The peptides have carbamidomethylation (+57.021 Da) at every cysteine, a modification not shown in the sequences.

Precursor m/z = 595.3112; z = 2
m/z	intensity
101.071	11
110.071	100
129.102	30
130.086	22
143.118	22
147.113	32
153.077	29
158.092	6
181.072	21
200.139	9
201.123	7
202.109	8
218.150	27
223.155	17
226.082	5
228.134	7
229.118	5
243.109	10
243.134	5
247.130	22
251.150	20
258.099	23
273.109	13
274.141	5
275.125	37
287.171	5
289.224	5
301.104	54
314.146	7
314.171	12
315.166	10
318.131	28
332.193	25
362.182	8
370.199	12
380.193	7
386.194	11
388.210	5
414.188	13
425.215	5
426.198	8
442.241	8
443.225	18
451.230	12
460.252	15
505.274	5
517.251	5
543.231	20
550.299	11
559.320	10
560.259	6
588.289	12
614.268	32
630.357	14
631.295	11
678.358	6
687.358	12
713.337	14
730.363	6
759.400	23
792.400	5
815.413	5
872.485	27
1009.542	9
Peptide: [Carbamyl]-HHLEAVQNAK
Certainty: 0.99
Mods: carbamylation on the N-terminus; Chemical formula: C50H80N18O16; Calculated monoisotopic mass: 1188.6000 Da; Precursor mass error: +6.6 ppm; Explained intensity: 61%; Backbone bonds with an ion: 9 of 9; Protein match: Bridging integrator 2 (BIN2, Q9UBW5); Position in protein: 154-163; Taxon: Homo sapiens; Observed mass: 1188.608 Da; Residues whose order the peaks leave open: none
Ion assignments: immonium Q at 101.071, immonium H at 110.071, y1-18 at 129.102, y1-17 at 130.086, y1 at 147.113, a1 at 153.077, b1 at 181.072, y2-18 at 200.139, y2-17 at 201.123, y2 at 218.150, int. HL-28 at 223.155, int. VQ at 228.134, int. QN at 243.109, int. LE at 243.134, int. HL at 251.150, int. QNA at 314.146, int. LEA at 314.171, y3-17 at 315.166, b2 at 318.131, y3 at 332.193, int. HLE-18 at 362.182, int. HLE at 380.193, y4-18 at 442.241, y4-17 at 443.225, int. HLEA at 451.230, y4 at 460.252, y9^2 at 505.274, y5 at 559.320, b4 at 560.259, y6 at 630.357, b5 at 631.295, b6 at 730.363, y7 at 759.400, y8 at 872.485, y9 at 1009.542

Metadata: The sample was prepared from Homo sapiens. Conditions of this sample: clinical group: histologically normal; time: adult; material: CD4+ T cells; extract: basic reversed-phase peptide fractionation; method: basic reversed-phase fractionation, LTQ Orbitrap Velos; fraction: 22. The digestion used trypsin. Fragmentation was done with HCD.